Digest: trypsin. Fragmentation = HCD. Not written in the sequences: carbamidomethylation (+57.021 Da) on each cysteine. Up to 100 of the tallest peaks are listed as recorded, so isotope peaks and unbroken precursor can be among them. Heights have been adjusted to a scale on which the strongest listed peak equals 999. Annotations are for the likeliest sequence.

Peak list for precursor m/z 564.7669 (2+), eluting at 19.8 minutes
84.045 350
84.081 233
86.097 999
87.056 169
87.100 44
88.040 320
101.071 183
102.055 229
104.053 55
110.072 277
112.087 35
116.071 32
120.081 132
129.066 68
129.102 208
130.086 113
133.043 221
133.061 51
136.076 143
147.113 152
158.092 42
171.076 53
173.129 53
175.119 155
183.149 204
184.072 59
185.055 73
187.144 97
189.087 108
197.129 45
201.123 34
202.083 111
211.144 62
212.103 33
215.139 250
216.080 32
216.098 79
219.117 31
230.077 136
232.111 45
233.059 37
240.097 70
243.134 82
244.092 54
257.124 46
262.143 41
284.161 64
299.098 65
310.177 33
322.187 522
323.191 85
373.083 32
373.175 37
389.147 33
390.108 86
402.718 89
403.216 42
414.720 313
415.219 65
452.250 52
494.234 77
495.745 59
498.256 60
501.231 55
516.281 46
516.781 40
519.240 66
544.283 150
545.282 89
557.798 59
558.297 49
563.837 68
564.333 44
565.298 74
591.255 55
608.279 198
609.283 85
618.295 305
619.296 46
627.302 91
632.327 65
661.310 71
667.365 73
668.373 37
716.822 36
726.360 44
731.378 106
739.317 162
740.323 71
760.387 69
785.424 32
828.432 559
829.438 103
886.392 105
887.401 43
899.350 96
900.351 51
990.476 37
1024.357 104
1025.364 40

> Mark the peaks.
y1 +K: 147.113
y2 +Y: 310.177
y4 +ST: 498.256
y5 +E: 627.302
y6 +V: 726.360
y7 +C: 886.392
b2 +LE: 243.134
y1-18: 129.102
y1-17: 130.086
a2: 215.139
imm E-18: 84.045
imm K-17: 84.081
imm L/I: 86.097
imm E: 102.055
imm C(cam): 133.043
imm Y: 136.076
imm L/I isotope: 87.100
y7 isotope: 887.401

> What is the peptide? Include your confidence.
LECVESTYK (0.99)
Probable second peptide in the scan: NDCMNGDFR [z=2] - y1 175.119, b2 230.077, y2 322.187, b3 390.108, y4 494.234, y5 608.279, y6 739.317, y7 899.350